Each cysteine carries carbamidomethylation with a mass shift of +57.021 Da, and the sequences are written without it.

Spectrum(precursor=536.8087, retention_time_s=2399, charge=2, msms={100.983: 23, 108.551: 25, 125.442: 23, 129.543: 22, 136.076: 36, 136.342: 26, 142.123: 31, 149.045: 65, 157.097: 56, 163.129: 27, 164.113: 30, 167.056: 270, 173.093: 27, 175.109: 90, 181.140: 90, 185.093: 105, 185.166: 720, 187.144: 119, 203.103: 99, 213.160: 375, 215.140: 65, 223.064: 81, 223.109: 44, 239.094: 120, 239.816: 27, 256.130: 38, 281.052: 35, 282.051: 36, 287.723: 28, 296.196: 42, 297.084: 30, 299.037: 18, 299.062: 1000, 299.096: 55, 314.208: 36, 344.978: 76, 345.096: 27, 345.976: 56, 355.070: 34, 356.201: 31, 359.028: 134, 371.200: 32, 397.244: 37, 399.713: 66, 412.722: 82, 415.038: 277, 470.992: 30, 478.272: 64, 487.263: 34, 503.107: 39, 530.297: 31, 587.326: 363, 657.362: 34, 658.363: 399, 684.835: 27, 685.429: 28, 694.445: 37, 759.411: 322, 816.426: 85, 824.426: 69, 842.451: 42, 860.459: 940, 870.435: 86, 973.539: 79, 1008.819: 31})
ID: VLTTAGSYVR[Label:13C(6)] - near certain, 99%
Formula: C41[13C]6H79N13O15
Calculated mass: 1071.6020 Da
Matched intensity: 55%
Cleavages seen: 6 of 9
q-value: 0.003
From protein: AP-1 complex subunit gamma-1 (AP1G1, O43747)
Position in protein: 425-434
Taxon: Homo sapiens
Order taken from the database: G6-V9
Ion assignments: 181.140 y1; 587.326 y5; 658.363 y6; 759.411 y7; 860.459 y8; 973.539 y9; 213.160 b2; 314.208 b3; 163.129 y1-H2O; 164.113 y1-NH3; 371.200 y7-H2O++; 842.451 y8-H2O; 478.272 y9-H2O++; 296.196 b3-H2O; 397.244 b4-H2O; 185.166 a2; 173.093 int(TA); 175.109 int(TT-CO); 185.093 int(TT-H2O); 187.144 int(LT-CO); 203.103 int(TT); 215.140 int(LT); 136.076 Y immonium

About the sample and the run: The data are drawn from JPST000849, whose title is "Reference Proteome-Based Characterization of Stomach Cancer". This sample is of Homo sapiens origin. Experimental condition: strain: SNU-5; material: cells; health: stomach cancer; fraction: fraction 7. Digestion was done with trypsin. Tandem mass spectra were obtained on Q Exactive by means of HCD fragmentation.